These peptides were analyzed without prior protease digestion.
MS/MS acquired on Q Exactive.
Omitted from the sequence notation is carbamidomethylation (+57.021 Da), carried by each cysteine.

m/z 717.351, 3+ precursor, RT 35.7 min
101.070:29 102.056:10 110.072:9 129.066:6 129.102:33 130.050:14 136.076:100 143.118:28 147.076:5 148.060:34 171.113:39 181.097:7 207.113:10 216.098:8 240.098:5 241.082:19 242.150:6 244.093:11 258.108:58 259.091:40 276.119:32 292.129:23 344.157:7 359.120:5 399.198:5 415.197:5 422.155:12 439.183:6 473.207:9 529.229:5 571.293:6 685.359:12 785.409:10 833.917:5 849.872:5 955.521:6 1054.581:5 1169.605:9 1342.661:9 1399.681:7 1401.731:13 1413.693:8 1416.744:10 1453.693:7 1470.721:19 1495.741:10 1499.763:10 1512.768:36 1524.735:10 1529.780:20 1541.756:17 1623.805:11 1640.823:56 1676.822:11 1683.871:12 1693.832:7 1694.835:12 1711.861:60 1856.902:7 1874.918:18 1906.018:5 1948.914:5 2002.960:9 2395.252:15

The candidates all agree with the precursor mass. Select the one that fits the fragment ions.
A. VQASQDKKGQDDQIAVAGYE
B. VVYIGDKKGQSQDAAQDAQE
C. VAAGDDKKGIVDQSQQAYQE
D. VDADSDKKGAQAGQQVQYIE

C: VAAGDDKKGIVDQSQQAYQE.

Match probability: 0.99
Peak assignments: 148.060 y1 | 276.119 y2 | 439.183 y3 | 171.113 b2 | 242.150 b3 | 529.229 b6 | 785.409 b8 | 955.521 b10 | 1054.581 b11 | 1169.605 b12 | 1512.768 b15 | 1640.823 b16 | 1711.861 b17 | 1874.918 b18 | 2002.960 b19 | 130.050 y1-H2O | 258.108 y2-H2O | 259.091 y2-NH3 | 422.155 y3-NH3 | 1495.741 b15-NH3 | 1623.805 b16-NH3 | 1693.832 b17-H2O | 1694.835 b17-NH3 | 1856.902 b18-H2O | 143.118 a2 | 1683.871 a17 | 129.066 int AG | 216.098 int QS | 244.093 int DQ | 292.129 int YQ | 344.157 int QSQ | 359.120 int AGDD | 101.070 imm(Q) | 102.056 imm(E) | 136.076 imm(Y)